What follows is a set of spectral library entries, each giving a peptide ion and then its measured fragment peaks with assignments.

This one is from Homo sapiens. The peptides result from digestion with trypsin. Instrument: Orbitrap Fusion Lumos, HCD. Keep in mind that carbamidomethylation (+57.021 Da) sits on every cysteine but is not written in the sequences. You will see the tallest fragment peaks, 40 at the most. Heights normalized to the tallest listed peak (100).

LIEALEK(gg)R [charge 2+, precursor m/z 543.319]
104.587 3; 128.982 4; 129.101 6; 131.119 5; 135.201 4
136.075 16; 157.930 4; 178.203 9; 178.222 48; 199.180 63 a2
201.122 8; 225.411 6; 227.175 22 b2; 329.193 17; 417.257 14 y2
421.228 6 y6-H2O++; 545.274 9; 546.288 14; 659.381 25 y4; 692.852 12
730.421 39 y5; 841.466 10; 859.463 100 y6
Certainty: confident

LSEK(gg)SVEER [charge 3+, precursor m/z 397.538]
110.071 23; 115.050 14; 120.081 14; 129.102 42; 130.086 13
136.076 26; 141.101 31; 147.112 17; 158.092 17 y1-NH3; 173.128 21 a2
175.119 51 y1; 178.209 75; 178.229 27; 187.144 21; 189.086 14 int SE-CO
201.124 12 b2; 215.138 11; 217.081 13 int SE; 237.123 16; 251.150 17
258.146 12; 297.158 12; 304.162 47 y2; 319.157 13; 402.201 11
402.714 14; 415.197 18 y3-H2O; 422.215 23 y6-H2O++; 433.205 85 y3; 459.221 19 int SEK(gg)
482.244 12; 509.196 18; 511.226 11; 530.342 28; 532.276 28 y4
601.303 13 y5-H2O; 619.307 100 y5; 747.403 14; 861.443 18 y6; 866.313 16
Certainty: confident